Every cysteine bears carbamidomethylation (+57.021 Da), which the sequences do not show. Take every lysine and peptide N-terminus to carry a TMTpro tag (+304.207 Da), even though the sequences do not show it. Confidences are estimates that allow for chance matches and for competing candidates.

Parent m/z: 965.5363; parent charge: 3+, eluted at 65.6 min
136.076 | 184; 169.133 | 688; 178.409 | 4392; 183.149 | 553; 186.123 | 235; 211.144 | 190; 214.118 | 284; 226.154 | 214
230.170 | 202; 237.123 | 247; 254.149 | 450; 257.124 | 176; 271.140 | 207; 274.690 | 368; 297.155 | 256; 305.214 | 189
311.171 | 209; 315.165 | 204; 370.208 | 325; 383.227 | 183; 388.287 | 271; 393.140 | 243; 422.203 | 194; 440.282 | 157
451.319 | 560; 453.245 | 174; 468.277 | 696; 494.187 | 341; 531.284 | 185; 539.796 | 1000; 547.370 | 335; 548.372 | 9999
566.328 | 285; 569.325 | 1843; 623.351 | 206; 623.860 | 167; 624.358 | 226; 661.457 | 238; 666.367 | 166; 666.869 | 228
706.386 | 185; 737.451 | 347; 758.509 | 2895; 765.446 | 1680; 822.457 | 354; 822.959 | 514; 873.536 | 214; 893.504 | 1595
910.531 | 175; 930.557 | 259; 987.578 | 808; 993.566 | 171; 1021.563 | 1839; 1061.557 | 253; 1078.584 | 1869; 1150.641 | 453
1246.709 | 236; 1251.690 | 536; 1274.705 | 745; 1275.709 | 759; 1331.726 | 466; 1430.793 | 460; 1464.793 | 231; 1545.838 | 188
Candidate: YTPVQQGPVGVNVTYGGDPIPK (0.99)
Modifications: only the fixed ones | Molecular formula: C120[13C]14H210N28[15N]4O38 | Explained intensity: 76% | Bond coverage: 18 of 21 | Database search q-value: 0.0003 | Source protein: Filamin-A (FLNA, P21333) | Residues: 937-958 | Observed mass: 2893.587 Da | Residues the ladder does not order: P3-V4, P8-V9, N12-V13
Labelled peaks:
136.076 | 184 Y immonium; 169.133 | 688 ?; 178.409 | 4392 ?; 183.149 | 553 int PI-CO; 186.123 | 235 int VN-CO; 211.144 | 190 int PI; 214.118 | 284 int VN; 226.154 | 214 ?
230.170 | 202 ?; 237.123 | 247 ?; 254.149 | 450 int GPV; 257.124 | 176 int QQ; 271.140 | 207 int GVN; 274.690 | 368 y2²⁺; 297.155 | 256 int NVT-H2O; 305.214 | 189 cleaved tag
311.171 | 209 int GPVG; 315.165 | 204 int NVT; 370.208 | 325 int VGVN; 383.227 | 183 ?; 388.287 | 271 ?; 393.140 | 243 int YGGD; 422.203 | 194 ?; 440.282 | 157 a1
451.319 | 560 y1; 453.245 | 174 int PVQQ; 468.277 | 696 b1; 494.187 | 341 ?; 531.284 | 185 ?; 539.796 | 1000 ?; 547.370 | 335 ?; 548.372 | 9999 y2
566.328 | 285 int PVGVNV; 569.325 | 1843 b2; 623.351 | 206 ?; 623.860 | 167 ?; 624.358 | 226 ?; 661.457 | 238 y3; 666.367 | 166 ?; 666.869 | 228 ?
706.386 | 185 ?; 737.451 | 347 a4; 758.509 | 2895 y4; 765.446 | 1680 b4; 822.457 | 354 ?; 822.959 | 514 ?; 873.536 | 214 y5; 893.504 | 1595 b5
910.531 | 175 ?; 930.557 | 259 y6; 987.578 | 808 y7; 993.566 | 171 a6; 1021.563 | 1839 b6; 1061.557 | 253 b7-NH3; 1078.584 | 1869 b7; 1150.641 | 453 y8
1246.709 | 236 a9; 1251.690 | 536 y9; 1274.705 | 745 b9; 1275.709 | 759 b9 isotope; 1331.726 | 466 b10; 1430.793 | 460 b11; 1464.793 | 231 y11; 1545.838 | 188 ?

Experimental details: Sample organism: Homo sapiens. Sample conditions: strain: HCT116; material: cell lysate; extract: soluble fraction after 48-58 °C heat gradient; multiplexed treatments: water control, O-acetyl-ADP-ribose, ADP-ribose, nicotinamide, NAD, AMP (1 mM each). Digestion protease: trypsin. Acquired on Orbitrap Fusion Lumos with HCD.